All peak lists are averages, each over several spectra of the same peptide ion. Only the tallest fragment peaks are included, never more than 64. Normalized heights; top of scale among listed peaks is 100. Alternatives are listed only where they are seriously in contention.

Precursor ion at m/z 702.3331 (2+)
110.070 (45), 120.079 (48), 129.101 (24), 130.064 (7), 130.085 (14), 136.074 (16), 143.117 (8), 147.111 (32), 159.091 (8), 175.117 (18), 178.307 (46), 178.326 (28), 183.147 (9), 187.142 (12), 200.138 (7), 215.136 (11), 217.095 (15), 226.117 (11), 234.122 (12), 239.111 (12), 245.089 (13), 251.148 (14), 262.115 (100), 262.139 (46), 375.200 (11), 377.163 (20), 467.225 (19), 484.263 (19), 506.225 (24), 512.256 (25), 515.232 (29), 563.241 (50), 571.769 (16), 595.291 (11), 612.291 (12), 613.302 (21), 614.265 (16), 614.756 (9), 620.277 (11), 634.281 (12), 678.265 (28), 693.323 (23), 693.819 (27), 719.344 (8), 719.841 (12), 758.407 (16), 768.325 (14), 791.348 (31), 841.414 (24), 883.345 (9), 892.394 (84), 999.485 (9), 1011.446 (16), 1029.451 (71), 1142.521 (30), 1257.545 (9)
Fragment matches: 110.070 [imm H]; 120.079 [imm F]; 129.101 [y(1)-18]; 130.085 [y(1)-17]; 147.111 [y(1)]; 159.091 [imm W]; 187.142 [int(TL-28)]; 215.136 [int(TL)]; 234.122 [a(2)]; 239.111 [int(HT)]; 245.089 [b(2)-17]; 251.148 [int(IH)]; 262.115 [b(2)]; 262.139 [y(2)]; 375.200 [b(3)]; 377.163 [y(3)]; 467.225 [int(HTLD)]; 484.263 [a(4)]; 506.225 [y(8)-18(2+)]; 512.256 [b(4)]; 515.232 [y(8)(2+)]; 563.241 [y(4)]; 571.769 [b(9)(2+)]; 595.291 [b(5)-18]; 613.302 [b(5)]; 620.277 [b(10)-18(2+)]; 678.265 [y(5)]; 693.323 [precursor-18(2+)]; 693.819 [precursor-17(2+)]; 791.348 [y(6)]; 841.414 [b(7)]; 892.394 [y(7)]; 1011.446 [y(8)-18]; 1029.451 [y(8)]; 1142.521 [b(9)]; 1257.545 [b(10)]
Rank 1: FNIHTLDWDDK
Posterior probability: 99%
PTMs: none
Formula: C64H90N16O20
Backbone bonds with an ion: 9 of 10
Organism: Escherichia coli
Order not shown by the fragments: F1-N2

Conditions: Derived from Escherichia coli. These are HCD spectra.